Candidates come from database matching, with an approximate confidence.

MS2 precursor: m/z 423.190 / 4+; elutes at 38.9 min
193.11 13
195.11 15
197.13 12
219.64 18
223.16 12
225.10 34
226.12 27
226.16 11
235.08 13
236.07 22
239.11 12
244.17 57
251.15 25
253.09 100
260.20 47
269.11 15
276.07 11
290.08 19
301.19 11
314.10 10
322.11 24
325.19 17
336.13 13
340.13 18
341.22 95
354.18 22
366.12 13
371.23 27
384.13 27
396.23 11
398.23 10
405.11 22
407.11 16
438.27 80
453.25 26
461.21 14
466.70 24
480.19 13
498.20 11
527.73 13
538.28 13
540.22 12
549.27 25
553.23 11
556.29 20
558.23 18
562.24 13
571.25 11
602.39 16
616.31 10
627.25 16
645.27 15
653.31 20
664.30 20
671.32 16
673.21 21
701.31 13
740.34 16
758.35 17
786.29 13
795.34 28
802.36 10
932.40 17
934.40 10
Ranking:
1. SN[+0.9840]HTGFLHMDC[+57.0215]EIK	95%
PTMs: deamidation on N2 and carbamidomethylation on C11
Chemical formula: C71H108N20O24S2
Share of listed intensity explained: 30%
Source protein: Inactive rhomboid protein 2 (RHBDF2, Q6PJF5)
Position in protein: 583-596
Order taken from the database: S1-H3, T4-G5, C11-E12, I13-K14
Peak assignments:
260.20  y2
795.34  y6
384.13  HMD internal
371.23  y3-18
549.27  y4
322.11  b3-18
466.70  y7(2+)
405.11  DC[+57.0215]E internal
664.30  y5
340.13  b3
758.35  b7
932.40  y7
407.11  MDC[+57.0215] internal
740.34  b7-18
627.25  b6-18
645.27  b6
562.24  b10-18(2+)
480.19  b5-18
571.25  b10(2+)
498.20  b5

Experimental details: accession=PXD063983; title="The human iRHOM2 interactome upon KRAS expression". The biological source of the sample is Homo sapiens. Conditions of this sample: material: cells (anti-HA immunoprecipitate); genotype: HA-iRhom2 wild type; treatment: GFP control; medium: DMEM high glucose with 10% FBS; extract: anti-HA pull-down, on-bead tryptic digest. Digestion was done with trypsin. Acquisition: HCD on Q Exactive.